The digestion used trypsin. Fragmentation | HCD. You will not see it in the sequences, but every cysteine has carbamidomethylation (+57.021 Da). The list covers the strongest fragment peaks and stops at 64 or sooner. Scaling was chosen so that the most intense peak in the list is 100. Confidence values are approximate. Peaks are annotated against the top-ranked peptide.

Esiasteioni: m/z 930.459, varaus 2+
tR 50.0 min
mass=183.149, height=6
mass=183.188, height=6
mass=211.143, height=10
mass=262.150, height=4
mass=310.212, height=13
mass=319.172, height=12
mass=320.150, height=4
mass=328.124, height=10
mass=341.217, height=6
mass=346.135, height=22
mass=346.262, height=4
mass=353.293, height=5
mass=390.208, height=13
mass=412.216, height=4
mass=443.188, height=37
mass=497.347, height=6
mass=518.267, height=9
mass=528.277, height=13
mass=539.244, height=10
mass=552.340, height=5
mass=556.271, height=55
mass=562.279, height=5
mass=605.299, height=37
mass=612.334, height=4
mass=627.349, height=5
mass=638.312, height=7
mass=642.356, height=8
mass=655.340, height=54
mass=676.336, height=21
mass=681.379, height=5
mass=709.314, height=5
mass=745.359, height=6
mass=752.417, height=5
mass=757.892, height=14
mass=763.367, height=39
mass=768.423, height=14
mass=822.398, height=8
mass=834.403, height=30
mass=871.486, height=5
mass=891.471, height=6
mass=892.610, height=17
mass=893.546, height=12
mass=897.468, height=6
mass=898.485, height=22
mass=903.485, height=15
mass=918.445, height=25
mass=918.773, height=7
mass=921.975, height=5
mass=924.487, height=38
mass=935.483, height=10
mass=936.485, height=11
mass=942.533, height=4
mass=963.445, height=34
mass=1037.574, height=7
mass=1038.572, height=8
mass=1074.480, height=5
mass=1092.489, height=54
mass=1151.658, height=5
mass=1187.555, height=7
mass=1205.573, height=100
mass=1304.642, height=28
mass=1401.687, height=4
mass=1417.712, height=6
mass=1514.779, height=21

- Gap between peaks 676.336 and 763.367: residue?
  Measured gap 87.031 versus residue mass 87.032: a match to serine (S).

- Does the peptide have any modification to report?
  Yes, record carbamylation on the N-terminus.

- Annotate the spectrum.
  183.149: int PL-CO | 211.143: int PL | 262.150: y2 | 310.212: int PLV | 319.172: y3 | 328.124: b3-H2O | 346.135: b3 | 390.208: y4 | 412.216: int SNPL | 443.188: b4 | 518.267: y5 | 528.277: a5 | 539.244: b5-NH3 | 552.340: int PLVLE | 556.271: b5 | 605.299: y6 | 627.349: a6 | 638.312: b6-NH3 | 655.340: b6 | 676.336: y7 | 681.379: int PLVLEE | 745.359: y8-H2O | 757.892: y15^2 | 763.367: y8 | 768.423: b7 | 834.403: y9 | 897.468: b8 | 963.445: y10 | 1074.480: y11-H2O | 1092.489: y11 | 1187.555: y12-H2O | 1205.573: y12 | 1304.642: y13 | 1514.779: y15

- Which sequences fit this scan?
  * [Carbamyl]-TSNPLVLEEASASQAGSR (very strong, 99%)